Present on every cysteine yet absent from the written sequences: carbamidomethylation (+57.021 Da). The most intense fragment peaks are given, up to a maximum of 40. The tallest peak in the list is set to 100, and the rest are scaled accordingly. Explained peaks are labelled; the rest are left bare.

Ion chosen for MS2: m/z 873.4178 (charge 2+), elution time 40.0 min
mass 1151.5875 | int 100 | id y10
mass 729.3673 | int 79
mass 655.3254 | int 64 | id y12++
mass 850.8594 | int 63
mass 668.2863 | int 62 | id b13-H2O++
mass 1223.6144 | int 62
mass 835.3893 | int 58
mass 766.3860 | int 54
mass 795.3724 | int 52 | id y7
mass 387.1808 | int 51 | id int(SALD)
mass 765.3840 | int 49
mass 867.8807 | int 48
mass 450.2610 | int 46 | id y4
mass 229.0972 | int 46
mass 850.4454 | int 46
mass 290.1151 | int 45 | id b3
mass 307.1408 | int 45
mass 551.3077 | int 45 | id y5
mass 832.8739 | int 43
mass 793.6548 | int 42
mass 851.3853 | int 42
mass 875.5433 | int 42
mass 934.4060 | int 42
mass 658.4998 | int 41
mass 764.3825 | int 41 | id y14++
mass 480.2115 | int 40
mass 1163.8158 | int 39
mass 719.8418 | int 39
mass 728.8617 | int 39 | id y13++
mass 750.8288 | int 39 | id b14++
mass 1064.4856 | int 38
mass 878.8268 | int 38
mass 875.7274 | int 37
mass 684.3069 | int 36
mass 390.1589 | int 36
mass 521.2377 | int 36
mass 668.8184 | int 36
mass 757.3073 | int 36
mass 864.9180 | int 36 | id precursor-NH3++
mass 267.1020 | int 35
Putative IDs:
1. SMAFSALDKEDTGFVK (medium, 70%)

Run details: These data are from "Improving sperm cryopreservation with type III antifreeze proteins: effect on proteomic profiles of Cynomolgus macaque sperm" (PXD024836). Sample conditions: organism: Macaca fascicularis; material: sperm. Protease: trypsin. Analysis was carried out on timsTOF Pro.